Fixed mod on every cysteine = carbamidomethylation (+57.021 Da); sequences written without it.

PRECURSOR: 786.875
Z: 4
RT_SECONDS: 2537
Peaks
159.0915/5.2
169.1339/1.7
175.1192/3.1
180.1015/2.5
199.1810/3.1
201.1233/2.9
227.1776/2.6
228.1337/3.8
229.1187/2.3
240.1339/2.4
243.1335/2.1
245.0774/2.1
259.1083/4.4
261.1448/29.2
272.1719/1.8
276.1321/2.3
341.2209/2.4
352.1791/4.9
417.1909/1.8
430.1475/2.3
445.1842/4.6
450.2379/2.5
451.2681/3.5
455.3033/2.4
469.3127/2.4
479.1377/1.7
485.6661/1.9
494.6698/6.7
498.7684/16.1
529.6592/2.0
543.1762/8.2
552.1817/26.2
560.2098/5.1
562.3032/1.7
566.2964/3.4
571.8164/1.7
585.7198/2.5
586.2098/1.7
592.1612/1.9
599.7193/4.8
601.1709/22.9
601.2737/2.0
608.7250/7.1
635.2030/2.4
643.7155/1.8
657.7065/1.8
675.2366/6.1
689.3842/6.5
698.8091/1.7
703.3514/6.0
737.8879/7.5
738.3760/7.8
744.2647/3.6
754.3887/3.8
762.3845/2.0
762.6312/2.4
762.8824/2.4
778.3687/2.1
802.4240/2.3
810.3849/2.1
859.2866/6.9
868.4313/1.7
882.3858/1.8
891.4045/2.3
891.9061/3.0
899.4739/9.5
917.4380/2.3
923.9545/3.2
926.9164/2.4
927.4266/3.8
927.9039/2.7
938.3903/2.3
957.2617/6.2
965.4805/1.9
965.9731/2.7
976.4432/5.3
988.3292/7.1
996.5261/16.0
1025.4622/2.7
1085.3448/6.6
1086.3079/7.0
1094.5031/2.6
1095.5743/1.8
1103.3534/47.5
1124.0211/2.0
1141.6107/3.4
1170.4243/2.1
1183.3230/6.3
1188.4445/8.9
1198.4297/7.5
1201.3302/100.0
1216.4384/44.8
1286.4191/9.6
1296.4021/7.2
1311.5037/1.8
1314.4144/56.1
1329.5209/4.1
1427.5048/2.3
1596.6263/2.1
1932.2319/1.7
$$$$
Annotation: 175.1192 y1 +R, 451.2681 y3 +IY, 566.2964 y4 +D, 703.3514 y5 +H, 352.1791 y5 2+, 802.4240 y6 +V, 899.4739 y7 +P, 450.2379 y7 2+, 996.5261 y8 +P, 498.7684 y8 2+, 1095.5743 y9 +V, 455.3033 b4, 1025.4622 b18 2+, 1094.5031 b10-H3PO4, 891.4045 b16-H3PO4 2+, 926.9164 b17-H3PO4 2+, 976.4432 b18-H3PO4 2+, 762.3845 prec-H3PO4 4+, 762.6312 prec-H3PO4 4+ iso1, 762.8824 prec-H3PO4 4+ iso2, 891.9061 b16-H3PO4 2+ iso1
First choice: AVKRPNEDS(+79.97)DEDEEKGAVVPPVHDIYR 90%
Modifications: phosphorylation on S9
Calculated mass: 3143.4561 Da
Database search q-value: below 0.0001
Precursor neutral mass: 3143.471 Da

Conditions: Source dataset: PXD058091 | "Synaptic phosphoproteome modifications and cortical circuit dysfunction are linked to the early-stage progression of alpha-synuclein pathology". The sample was prepared from Mus musculus. Recorded for this sample: strain: C57; material: sensorimotor cortex homogenate; treatment: monomeric alpha-synuclein (control); time: 3 months post-injection; extract: phosphopeptide enrichment (PolyMAC). Digestion: trypsin. Acquisition: HCD on Orbitrap Fusion Lumos.